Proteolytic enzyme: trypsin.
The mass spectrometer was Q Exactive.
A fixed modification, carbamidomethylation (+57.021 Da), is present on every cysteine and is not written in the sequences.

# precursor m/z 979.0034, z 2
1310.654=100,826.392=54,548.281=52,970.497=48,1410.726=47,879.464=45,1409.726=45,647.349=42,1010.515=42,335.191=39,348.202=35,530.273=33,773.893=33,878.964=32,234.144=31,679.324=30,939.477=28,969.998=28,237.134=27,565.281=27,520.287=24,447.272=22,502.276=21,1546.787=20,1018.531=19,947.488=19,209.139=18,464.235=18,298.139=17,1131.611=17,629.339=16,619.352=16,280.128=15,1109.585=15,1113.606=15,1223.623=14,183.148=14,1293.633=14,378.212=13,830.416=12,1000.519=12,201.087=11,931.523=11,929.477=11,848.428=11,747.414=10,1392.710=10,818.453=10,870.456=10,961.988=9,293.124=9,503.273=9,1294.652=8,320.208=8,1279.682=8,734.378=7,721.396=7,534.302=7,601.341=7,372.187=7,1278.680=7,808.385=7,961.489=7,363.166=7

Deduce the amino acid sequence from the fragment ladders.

Charge 2+ and m/z 979.0034 put the neutral mass of the precursor at 1955.992 Da.

y series from the C-terminal end, starting value H2O + H+ (19.018):
y2 234.144: +215.126 = possibly K + S
y3 335.191: +101.047 = T
y4 464.235: +129.044 = E
y5 565.281: +101.046 = T
y6 679.324: +114.043 = N
y7 826.392: +147.068 = F
y8 939.477: +113.085 = L/I
y9 1010.515: +71.038 = A
y10 1109.585: +99.070 = V
y11 1223.623: +114.038 = N
y12 1310.654: +87.031 = S
y13 1409.726: +99.072 = V
y14 1546.787: +137.061 = H
From the final y ion to the whole peptide (MH+): 410.21 = an open gap

b ladder (N-terminus first), start = proton (1.007):
b2 201.087: +200.080 = possibly A + E
b3 298.139: +97.052 = P
b5 548.281: +250.142 = possibly H + L/I
b6 647.349: +99.068 = V
b7 734.378: +87.029 = S
b8 848.428: +114.050 = N
b9 947.488: +99.060 = V
b10 1018.531: +71.043 = A
b11 1131.611: +113.080 = L/I
b12 1278.680: +147.069 = F

Joining the ladders at b 298.139 and y 1546.787: 113.08 = L/I

So far the sequence reads [gap 200.080]PLHVSNVALFNTET[gap 215.126], with masses in place of the unread parts. L is written for L/I.

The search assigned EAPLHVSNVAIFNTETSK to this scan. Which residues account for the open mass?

EA weighs 200.080, for the gap of 200.080.
SK weighs 215.127, for the gap of 215.126.
Calculated mass 1955.995 Da; observed 1955.992 Da.

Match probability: 99%
Peak assignments: 234.144 = y2 +SK | 335.191 = y3 +T | 464.235 = y4 +E | 565.281 = y5 +T | 679.324 = y6 +N | 826.392 = y7 +F | 939.477 = y8 +I | 1010.515 = y9 +A | 1109.585 = y10 +V | 1223.623 = y11 +N | 1310.654 = y12 +S | 1409.726 = y13 +V | 1546.787 = y14 +H | 773.893 = y14++ | 878.964 = y16++ +PL | 201.087 = b2 +EA | 298.139 = b3 +P | 548.281 = b5 +LH | 647.349 = b6 +V | 734.378 = b7 +S | 848.428 = b8 +N | 947.488 = b9 +V | 1018.531 = b10 +A | 1131.611 = b11 +I | 1278.680 = b12 +F | 808.385 = y7-H2O | 1293.633 = y12-NH3 | 870.456 = y16-NH3++ | 280.128 = b3-H2O | 530.273 = b5-H2O | 629.339 = b6-H2O | 830.416 = b8-H2O | 929.477 = b9-H2O | 1000.519 = b10-H2O | 1113.606 = b11-H2O | 520.287 = a5 | 619.352 = a6 | 969.998 = prec-H2O++ | 970.497 = prec-NH3++ | 209.139 = internal-HV-CO | 237.134 = internal-HV | 348.202 = internal-PLH | 363.166 = internal-FNT | 372.187 = internal-SNVA | 447.272 = internal-PLHV | 534.302 = internal-PLHVS | 879.464 = y16++ isotope | 1279.682 = b12 isotope | 1410.726 = y13 isotope